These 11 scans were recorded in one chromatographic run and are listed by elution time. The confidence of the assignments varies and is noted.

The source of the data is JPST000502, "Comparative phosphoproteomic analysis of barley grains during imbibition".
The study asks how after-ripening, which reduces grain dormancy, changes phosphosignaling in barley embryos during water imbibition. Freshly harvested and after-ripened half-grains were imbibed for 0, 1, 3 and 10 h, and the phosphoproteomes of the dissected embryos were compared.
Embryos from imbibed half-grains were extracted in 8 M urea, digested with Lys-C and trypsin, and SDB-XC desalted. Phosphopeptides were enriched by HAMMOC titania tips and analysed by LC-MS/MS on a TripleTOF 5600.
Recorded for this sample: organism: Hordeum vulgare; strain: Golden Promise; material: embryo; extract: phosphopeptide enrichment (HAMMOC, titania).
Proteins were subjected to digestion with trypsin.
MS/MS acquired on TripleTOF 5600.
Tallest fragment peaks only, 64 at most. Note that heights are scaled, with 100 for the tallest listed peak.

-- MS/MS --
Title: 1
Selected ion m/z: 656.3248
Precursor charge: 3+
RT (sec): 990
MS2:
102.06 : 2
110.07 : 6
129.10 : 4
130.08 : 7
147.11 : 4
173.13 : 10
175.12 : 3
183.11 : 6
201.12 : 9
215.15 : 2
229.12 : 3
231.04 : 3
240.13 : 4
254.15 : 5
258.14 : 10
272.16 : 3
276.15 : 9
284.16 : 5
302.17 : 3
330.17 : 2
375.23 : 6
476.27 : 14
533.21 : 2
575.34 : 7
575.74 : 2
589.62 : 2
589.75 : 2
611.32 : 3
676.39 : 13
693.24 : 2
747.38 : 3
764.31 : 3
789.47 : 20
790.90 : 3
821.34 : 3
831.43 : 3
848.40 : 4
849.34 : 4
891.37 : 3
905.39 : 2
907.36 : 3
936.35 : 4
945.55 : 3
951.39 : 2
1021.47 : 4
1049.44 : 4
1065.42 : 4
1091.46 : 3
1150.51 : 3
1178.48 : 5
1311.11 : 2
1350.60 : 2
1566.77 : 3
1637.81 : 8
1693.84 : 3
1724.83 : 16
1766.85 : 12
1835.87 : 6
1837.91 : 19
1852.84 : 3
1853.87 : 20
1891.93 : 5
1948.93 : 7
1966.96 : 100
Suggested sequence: ISAAC[Glutathione]RDGVLTVTVEK
Probability: 85%
Chemical formula: C80H139N23O30S2
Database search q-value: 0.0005
Assigned peaks: prec = 1966.96, y15 = 1853.87, y7 = 789.47, y4 = 476.27, y6 = 676.39, y14 = 1766.85, a2 = 173.13, y2-H2O = 258.14, y2 = 276.15, b2 = 201.12, y5 = 575.34, y1-NH3 = 130.08, b2-H2O = 183.11, y3 = 375.23, y15-H2O = 1835.87, b3-H2O = 254.15, internal TVT-H2O = 284.16, b9 = 1178.48, y1-H2O = 129.10, y1 = 147.11, y13++ = 848.40, internal TVT = 302.17, b3 = 272.16, y9 = 945.55, y14+++ = 589.62, b9++ = 589.75, immonium E = 102.06

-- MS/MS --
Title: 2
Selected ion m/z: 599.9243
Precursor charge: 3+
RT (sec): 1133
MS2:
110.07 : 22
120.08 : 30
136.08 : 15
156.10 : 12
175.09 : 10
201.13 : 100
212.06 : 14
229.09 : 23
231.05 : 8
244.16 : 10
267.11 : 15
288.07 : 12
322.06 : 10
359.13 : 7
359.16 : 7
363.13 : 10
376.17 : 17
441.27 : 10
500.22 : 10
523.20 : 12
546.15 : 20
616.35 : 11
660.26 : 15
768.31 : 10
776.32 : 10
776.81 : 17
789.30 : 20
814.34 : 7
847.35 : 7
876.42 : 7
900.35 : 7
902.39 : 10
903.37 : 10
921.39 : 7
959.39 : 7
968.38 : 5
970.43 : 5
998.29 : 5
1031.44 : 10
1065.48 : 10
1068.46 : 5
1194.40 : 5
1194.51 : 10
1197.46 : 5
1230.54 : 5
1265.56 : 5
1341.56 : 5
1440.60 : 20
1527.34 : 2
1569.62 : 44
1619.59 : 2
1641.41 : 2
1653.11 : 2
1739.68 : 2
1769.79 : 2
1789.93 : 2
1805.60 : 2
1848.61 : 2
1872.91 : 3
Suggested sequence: DINNFYLEHC[Glutathione]PK
Probability: 85%
Chemical formula: C77H112N20O26S2
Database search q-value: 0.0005
Assigned peaks: a2 = 201.13, y10 = 1569.62, immonium F = 120.08, internal NN = 229.09, immonium H = 110.07, y4 = 789.30, internal HC[Glutathione] = 546.15, y10-NH3++ = 776.81, immonium Y = 136.08, y2 = 244.16, y10-H2O++ = 776.32, y6 = 1031.44, y7 = 1194.51, y5-H2O = 900.35, y8 = 1341.56

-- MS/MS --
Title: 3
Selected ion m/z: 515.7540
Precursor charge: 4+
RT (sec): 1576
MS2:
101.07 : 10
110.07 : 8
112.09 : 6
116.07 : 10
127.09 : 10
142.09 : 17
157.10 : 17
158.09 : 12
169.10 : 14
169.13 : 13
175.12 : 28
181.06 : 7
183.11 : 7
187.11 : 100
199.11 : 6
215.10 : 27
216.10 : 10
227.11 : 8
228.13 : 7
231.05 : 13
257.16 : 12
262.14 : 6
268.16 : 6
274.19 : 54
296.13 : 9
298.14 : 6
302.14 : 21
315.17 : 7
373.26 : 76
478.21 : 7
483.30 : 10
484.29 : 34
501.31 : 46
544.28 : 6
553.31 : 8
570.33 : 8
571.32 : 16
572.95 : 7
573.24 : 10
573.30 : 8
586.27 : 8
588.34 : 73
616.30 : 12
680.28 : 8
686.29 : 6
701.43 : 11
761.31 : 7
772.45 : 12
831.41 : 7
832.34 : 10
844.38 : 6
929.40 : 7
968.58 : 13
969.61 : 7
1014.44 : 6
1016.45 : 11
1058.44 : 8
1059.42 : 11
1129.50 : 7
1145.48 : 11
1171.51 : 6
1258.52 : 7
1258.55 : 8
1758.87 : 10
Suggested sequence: DVSPEC[Glutathione]RPVALSQVVR
Probability: 85%
Chemical formula: C84H142N26O30S2
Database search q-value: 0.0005
Assigned peaks: a2 = 187.11, y3 = 373.26, y5 = 588.34, y2 = 274.19, y4 = 501.31, y4-NH3 = 484.29, y1 = 175.12, b2 = 215.10, b3 = 302.14, y5-NH3 = 571.32, y9 = 968.58, y7 = 772.45, y1-NH3 = 158.09, y2-NH3 = 257.16, y6 = 701.43, immonium Q = 101.07, internal SQ = 216.10, y4-H2O = 483.30, y13 = 1758.87, y5-H2O = 570.33, b10++ = 680.28, internal C[Glutathione]RPV = 761.31, y12++ = 831.41, b13++ = 844.38

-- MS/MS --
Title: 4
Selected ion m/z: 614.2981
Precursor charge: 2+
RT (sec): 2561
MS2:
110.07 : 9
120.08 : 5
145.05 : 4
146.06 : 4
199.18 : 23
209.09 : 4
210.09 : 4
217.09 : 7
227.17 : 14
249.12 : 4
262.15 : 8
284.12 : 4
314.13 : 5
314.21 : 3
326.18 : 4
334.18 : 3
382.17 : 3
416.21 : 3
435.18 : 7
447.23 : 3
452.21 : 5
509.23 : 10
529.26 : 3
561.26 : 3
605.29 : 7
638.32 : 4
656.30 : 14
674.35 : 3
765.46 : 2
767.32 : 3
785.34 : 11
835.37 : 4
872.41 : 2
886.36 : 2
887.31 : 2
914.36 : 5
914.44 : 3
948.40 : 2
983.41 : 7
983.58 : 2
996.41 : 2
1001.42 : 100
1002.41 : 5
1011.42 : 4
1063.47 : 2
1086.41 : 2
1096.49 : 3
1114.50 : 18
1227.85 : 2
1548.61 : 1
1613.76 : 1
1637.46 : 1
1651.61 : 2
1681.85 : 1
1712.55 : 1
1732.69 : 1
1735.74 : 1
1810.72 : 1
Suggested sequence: ILSEEFGW[Trp->Kynurenin]DK
Probability: 90%
Chemical formula: C56H82N12O19
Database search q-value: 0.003
Assigned peaks: y8 = 1001.42, a2 = 199.18, y9 = 1114.50, b2 = 227.17, y5 = 656.30, y6 = 785.34, y4 = 509.23, prec-H2O++ = 605.29, y8-H2O = 983.41, immonium F = 120.08, y3 = 452.21, b3 = 314.21, y9-H2O = 1096.49, b9-H2O = 1063.47

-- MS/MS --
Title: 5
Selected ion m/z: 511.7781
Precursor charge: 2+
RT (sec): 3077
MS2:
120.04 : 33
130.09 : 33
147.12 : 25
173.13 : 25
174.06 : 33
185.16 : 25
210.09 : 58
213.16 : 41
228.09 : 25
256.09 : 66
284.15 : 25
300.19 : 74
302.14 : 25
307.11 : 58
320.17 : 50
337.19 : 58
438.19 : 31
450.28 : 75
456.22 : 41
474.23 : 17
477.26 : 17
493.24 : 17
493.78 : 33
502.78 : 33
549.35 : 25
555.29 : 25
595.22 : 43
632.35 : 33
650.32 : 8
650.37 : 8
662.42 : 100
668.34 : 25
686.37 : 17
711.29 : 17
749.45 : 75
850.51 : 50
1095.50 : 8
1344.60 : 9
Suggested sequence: DGTSLVLW[Trp->Kynurenin]K
Probability: 90%
Chemical formula: C46H75N11O15
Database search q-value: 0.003
Assigned peaks: y5 = 662.42, y3 = 450.28, y6 = 749.45, internal SLV = 300.19, b3-H2O = 256.09, y2 = 337.19, y7 = 850.51, y2-NH3 = 320.17, internal LV = 213.16, b5-H2O = 456.22, y1-NH3 = 130.09, prec-H2O++ = 502.78, y1 = 147.12, internal LV-CO = 185.16, y4 = 549.35, b6-H2O = 555.29, b5 = 474.23, b7 = 686.37

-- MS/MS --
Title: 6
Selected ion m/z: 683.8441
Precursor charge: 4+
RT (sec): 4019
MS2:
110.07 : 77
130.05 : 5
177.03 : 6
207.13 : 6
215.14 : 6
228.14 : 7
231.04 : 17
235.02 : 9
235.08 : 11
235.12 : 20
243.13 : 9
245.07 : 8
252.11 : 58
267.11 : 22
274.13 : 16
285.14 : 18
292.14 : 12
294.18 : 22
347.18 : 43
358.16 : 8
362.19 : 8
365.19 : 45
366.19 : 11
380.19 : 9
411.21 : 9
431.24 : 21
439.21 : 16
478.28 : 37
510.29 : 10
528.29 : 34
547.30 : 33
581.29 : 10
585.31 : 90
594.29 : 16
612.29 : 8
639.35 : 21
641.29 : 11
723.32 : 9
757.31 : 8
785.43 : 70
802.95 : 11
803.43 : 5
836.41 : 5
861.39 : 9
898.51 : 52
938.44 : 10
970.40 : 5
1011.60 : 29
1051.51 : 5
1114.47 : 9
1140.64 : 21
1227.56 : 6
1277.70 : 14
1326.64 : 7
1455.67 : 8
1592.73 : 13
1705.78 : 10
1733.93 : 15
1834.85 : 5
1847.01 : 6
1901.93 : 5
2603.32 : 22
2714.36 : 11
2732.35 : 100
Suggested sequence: HNIIC[Glutathione]IEDLVHEILTVGPHFK
Probability: 35%
Assigned peaks: prec = 2732.35, y5 = 585.31, immonium H = 110.07, y7 = 785.43, b2 = 252.11, y8 = 898.51, b3 = 365.19, b3-H2O = 347.18, b4 = 478.28, y4 = 528.29, y9 = 1011.60, internal HE = 267.11, y2 = 294.18, y10 = 1140.64, y11++ = 639.35, y3 = 431.24, internal PH = 235.12, internal HF = 285.14, internal GPHF = 439.21, y15 = 1733.93, y11 = 1277.70, b11 = 1592.73, internal GPH = 292.14, y14++ = 802.95, b2-NH3 = 235.08, b12++ = 861.39, internal IE = 243.13, internal HEI = 380.19, b13+++ = 612.29, b10 = 1455.67, internal IED = 358.16, internal NI = 228.14, internal PH-CO = 207.13, y16 = 1847.01, b13 = 1834.85

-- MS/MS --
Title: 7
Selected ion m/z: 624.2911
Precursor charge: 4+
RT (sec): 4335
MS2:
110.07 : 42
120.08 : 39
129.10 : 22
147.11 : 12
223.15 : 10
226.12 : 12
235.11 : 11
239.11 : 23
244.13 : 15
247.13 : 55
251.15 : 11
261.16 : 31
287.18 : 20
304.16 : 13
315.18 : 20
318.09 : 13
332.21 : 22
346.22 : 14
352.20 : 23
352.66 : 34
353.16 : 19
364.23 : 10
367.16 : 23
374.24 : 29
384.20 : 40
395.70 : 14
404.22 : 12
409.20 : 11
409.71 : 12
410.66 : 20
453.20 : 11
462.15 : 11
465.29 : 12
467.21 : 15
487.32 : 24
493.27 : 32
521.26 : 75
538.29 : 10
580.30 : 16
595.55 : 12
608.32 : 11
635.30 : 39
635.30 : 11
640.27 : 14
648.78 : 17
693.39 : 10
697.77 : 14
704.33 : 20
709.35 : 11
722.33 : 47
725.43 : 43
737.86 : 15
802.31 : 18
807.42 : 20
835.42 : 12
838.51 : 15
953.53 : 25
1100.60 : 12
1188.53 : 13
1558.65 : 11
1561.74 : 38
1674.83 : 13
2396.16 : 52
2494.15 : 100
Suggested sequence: RSAS[Phospho]HNSLSGSDDFDLTHLLNK
Probability: 90%
Close rivals: RS[Phospho]ASHNSLSGSDDFDLTHLLNK, 10%
The peaks do not settle the modification site.
Chemical formula: C101H161N32O40P
Assigned peaks (top candidate): y14+++ = 521.26, b7-H3PO4 = 722.33, y6 = 725.43, immonium H = 110.07, b4-H3PO4 = 384.20, immonium F = 120.08, y14 = 1561.74, y2 = 261.16, y3 = 374.24, y8 = 953.53, y4 = 487.32, internal TH = 239.11, internal LTH = 352.20, y1-H2O = 129.10, a3 = 287.18, b7++ = 410.66, b3 = 315.18, b7-H2O = 802.31, b13-H3PO4++ = 648.78, y2-NH3 = 244.13, y13++ = 737.86, y7 = 838.51, b8++ = 467.21, b12++ = 640.27, b13++ = 697.77, y15 = 1674.83, y9 = 1100.60, b8-H3PO4 = 835.42, y1 = 147.11, b6-H3PO4 = 635.30, b15-H3PO4 = 1558.65, y10++ = 608.32, y12++ = 709.35, internal HLL = 364.23

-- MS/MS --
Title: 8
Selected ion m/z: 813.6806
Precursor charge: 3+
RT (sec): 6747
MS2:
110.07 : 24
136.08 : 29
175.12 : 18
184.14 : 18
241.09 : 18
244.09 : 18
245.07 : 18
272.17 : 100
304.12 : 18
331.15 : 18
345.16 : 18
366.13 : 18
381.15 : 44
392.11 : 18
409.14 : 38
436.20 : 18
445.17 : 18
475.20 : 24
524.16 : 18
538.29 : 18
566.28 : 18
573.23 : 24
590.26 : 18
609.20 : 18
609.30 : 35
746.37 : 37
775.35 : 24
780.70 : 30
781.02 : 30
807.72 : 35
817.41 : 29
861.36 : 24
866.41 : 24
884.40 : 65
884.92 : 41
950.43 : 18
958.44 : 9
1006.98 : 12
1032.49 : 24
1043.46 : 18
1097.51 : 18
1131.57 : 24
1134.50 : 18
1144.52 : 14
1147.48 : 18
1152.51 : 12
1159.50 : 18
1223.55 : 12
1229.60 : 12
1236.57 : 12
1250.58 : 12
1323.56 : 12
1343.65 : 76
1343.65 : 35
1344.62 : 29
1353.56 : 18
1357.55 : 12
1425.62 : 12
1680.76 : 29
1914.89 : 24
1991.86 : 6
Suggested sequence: ANS[Phospho]GNFSSSYPDVNTAHAHEPR via the M+1 peak
Probability: 98%
Chemical formula: C99H145N32O39P
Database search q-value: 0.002
Assigned peaks: y2 = 272.17, y12 = 1343.65, y16++ = 884.40, y6 = 746.37, prec-H3PO4+++ = 780.70, y7 = 817.41, y15 = 1680.76, y17 = 1914.89, internal HAHE = 475.20, y9 = 1032.49, y10 = 1131.57, y1 = 175.12, y10++ = 566.28, y19++ = 1043.46

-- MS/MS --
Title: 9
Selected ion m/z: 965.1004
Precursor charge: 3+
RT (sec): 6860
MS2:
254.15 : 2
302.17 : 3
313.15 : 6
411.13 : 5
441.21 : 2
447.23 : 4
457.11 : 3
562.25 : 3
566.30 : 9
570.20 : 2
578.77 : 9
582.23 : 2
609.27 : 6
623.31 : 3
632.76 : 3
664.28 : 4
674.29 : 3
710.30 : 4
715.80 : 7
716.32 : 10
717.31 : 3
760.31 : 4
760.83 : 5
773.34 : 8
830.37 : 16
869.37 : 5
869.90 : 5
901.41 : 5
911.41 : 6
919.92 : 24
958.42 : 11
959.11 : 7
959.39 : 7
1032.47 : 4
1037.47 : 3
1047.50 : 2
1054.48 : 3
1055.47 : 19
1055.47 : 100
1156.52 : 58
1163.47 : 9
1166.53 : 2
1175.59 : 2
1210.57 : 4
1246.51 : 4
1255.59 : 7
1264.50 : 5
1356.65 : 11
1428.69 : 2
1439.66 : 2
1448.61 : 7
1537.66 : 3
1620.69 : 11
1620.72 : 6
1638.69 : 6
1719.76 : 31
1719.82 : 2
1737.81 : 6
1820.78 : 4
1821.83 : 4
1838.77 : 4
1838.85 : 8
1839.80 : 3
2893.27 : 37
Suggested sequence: ATGT[Phospho]PGVGAQDGATTTATVTPGAGGPGN[Deamidated]GQDK
Probability: 90%
Chemical formula: C114H186N35O51P
Assigned peaks: y12 = 1055.47, y13 = 1156.52, b19-H2O = 1719.76, y9 = 830.37, y11 = 958.42, y15 = 1356.65, b18-H2O = 1620.69, y7 = 716.32, b7-H3PO4 = 566.30, y13++ = 578.77, b13 = 1163.47, y8 = 773.34, b16-H2O = 1448.61, y14 = 1255.59, prec-H2O+++ = 959.11, b4-H3PO4 = 313.15, b18 = 1638.69, b14 = 1264.50, y10 = 901.41, b4 = 411.13, b20-H2O = 1820.78, y4 = 447.23, b14-H2O = 1246.51, b7 = 664.28, y5 = 562.25, y12-H2O = 1037.47, b17 = 1537.66, b8-H3PO4 = 623.31, b17-H3PO4 = 1439.66, b14-H3PO4 = 1166.53

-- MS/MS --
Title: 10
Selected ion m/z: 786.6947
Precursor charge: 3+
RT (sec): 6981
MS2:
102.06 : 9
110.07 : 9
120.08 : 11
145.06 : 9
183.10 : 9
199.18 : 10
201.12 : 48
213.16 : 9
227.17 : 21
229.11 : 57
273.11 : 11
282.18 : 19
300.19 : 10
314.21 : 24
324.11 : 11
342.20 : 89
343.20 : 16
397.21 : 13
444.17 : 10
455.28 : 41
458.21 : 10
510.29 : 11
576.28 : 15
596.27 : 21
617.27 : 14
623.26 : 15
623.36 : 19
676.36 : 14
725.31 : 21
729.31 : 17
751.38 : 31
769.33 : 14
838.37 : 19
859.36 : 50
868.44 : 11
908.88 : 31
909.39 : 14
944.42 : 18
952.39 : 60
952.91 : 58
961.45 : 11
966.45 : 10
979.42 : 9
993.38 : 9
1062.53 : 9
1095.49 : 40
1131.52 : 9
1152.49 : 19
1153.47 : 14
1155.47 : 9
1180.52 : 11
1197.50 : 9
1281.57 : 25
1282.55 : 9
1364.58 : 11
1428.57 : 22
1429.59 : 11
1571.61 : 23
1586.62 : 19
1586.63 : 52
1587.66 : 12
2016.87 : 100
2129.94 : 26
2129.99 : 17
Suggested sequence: DLILSVMSAM[Oxidation]GEEQIC[Glutathione]AVK
Probability: 70%
Close rivals: DLILSVM[Oxidation]SAMGEEQIC[Glutathione]AVK, 20%
The peaks do not settle the modification site.
Assigned peaks (top candidate): y16 = 2016.87, b3 = 342.20, y15++ = 952.39, b2 = 229.11, y12 = 1586.63, y13++ = 859.36, a2 = 201.12, b4 = 455.28, y7 = 1095.49, y14++ = 908.88, y17 = 2129.94, y9 = 1281.57, a3 = 314.21, y10 = 1428.57, internal LI = 227.17, y4 = 725.31, b6-H2O = 623.36, y5 = 838.37, y10-CH4SO = 1364.58, y3-NH3 = 300.19, internal GEEQ = 444.17, y6 = 966.45

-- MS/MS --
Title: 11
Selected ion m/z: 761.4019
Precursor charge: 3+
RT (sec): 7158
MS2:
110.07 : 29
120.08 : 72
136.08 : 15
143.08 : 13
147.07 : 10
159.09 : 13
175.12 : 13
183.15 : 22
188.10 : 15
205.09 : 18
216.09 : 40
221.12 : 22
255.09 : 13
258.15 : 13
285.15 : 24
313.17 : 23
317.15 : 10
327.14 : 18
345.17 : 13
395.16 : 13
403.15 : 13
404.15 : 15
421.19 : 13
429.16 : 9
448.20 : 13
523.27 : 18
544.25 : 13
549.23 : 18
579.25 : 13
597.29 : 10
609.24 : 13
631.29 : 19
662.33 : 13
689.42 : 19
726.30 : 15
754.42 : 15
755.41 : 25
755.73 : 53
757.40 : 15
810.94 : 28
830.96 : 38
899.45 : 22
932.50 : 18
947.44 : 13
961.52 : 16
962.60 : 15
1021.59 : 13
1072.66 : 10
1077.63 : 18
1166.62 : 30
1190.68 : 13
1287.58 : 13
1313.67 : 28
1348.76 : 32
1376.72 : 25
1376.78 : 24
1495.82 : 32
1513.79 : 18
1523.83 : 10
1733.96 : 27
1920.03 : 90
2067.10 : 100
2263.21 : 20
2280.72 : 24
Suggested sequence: NTFGELDQSIRPVAPLHFLQ
Probability: 50%
Assigned peaks: y18 = 2067.10, y17 = 1920.03, immonium F = 120.08, prec-NH3+++ = 755.73, b2 = 216.09, immonium H = 110.07, y14++ = 810.94, y15 = 1733.96, prec-H2O+++ = 755.41, y12++ = 689.42, b5 = 549.23, y6 = 754.42, b4-NH3 = 403.15, y9 = 1021.59, y1 = 147.07